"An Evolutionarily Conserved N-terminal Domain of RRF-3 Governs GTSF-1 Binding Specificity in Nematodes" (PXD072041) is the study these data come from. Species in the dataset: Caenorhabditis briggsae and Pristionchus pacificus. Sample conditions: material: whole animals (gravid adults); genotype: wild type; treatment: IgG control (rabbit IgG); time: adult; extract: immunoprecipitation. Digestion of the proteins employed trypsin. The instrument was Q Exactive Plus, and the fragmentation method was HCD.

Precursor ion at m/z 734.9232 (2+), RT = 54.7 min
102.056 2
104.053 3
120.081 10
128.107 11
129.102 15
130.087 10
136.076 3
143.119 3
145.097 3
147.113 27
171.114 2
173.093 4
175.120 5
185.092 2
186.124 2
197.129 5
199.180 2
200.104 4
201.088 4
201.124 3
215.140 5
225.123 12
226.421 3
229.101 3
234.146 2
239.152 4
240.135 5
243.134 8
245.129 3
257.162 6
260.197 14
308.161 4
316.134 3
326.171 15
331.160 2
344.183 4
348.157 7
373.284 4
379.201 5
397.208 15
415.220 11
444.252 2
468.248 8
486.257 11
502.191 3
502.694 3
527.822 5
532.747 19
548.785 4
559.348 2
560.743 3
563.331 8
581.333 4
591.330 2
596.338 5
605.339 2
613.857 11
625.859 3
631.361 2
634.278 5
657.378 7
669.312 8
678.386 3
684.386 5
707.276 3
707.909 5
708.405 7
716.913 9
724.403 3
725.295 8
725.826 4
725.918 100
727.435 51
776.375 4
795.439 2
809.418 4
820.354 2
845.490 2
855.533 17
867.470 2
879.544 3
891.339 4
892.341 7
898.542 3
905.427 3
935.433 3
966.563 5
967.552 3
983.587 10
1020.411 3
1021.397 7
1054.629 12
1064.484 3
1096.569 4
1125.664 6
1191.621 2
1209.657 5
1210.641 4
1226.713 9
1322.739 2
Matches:
#1 [+42.0106]-LSTAAQKPAGEIIK - 75%
Neutral mass: 1467.832 Da
Peak annotations:
Imm-E: 102.056
a1+: 128.107
y1-H2O+: 129.102
y1-NH3+: 130.087
int(TA-CO): 145.097
y1+: 147.113
int(TA): 173.093
int(AQ): 200.104
a2+: 215.140
b2-H2O+: 225.123
b2+: 243.134
int(QK): 257.162
y2+: 260.197
b3-H2O+: 326.171
int(STAA): 331.160
b3+: 344.183
y3+: 373.284
b4-H2O+: 397.208
b4+: 415.220
b5-H2O+: 468.248
b5+: 486.257
y10++: 527.822
b11++: 548.785
y5+: 559.348
y11++: 563.331
int(PAGEII): 581.333
b12++: 605.339
y12++: 613.857
y13++: 657.378
b7-H2O+: 724.403
precursor-H2O++: 725.918
y7+: 727.435
y8+: 855.533
y9-NH3+: 966.563
y9+: 983.587
y10+: 1054.629
b11+: 1096.569
y11+: 1125.664
b12-H2O+: 1191.621
b12+: 1209.657
y12+: 1226.713
b13+: 1322.739